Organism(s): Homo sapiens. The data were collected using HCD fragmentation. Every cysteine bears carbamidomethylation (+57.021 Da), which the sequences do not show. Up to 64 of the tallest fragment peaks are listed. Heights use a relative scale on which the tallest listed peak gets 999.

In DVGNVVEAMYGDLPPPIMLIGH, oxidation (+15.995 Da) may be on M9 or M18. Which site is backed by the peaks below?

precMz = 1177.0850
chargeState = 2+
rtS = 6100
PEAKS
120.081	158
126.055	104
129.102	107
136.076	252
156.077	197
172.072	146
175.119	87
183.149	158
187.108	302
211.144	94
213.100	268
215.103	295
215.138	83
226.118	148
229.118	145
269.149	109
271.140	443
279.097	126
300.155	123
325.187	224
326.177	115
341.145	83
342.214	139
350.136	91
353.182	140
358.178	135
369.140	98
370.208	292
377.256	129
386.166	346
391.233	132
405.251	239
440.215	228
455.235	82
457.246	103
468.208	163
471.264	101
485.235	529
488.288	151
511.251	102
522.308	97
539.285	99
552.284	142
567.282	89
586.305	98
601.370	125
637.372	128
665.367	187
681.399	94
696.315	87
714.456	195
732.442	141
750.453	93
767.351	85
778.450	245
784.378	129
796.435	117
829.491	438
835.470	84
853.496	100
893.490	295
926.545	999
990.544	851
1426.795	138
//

When tested against y7+ at 796.435, y8+ at 893.490 and y9+ at 990.544, the placement at M18 holds and the placement at M9 does not. The modification is located at M18, i.e. DVGNVVEAMYGDLPPPIM[+15.9949]LIGH.

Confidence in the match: 99%
Fragment ions:
ion	m/z
imm Y	136.076
y1+	156.077
a2+	187.108
y2+	213.100
b2+	215.103
int. VGN	271.140
int. VEA	300.155
y3+	326.177
int. PIM[+15.9949]	358.178
b4-NH3+	369.140
int. VGNV	370.208
b4+	386.166
int. LPPP	405.251
int. PPIM[+15.9949]	455.235
b5-NH3+	468.208
int. PIM[+15.9949]L	471.264
b5+	485.235
int. PPPIM[+15.9949]	552.284
b6-NH3+	567.282
y5+	586.305
int. PPPIM[+15.9949]L	665.367
int. PPIM[+15.9949]LI	681.399
b7-NH3+	696.315
y7-CH4SO+	732.442
b8-NH3+	767.351
b8+	784.378
y7+	796.435
y8-CH4SO+	829.491
y8+	893.490
y9-CH4SO+	926.545
y9+	990.544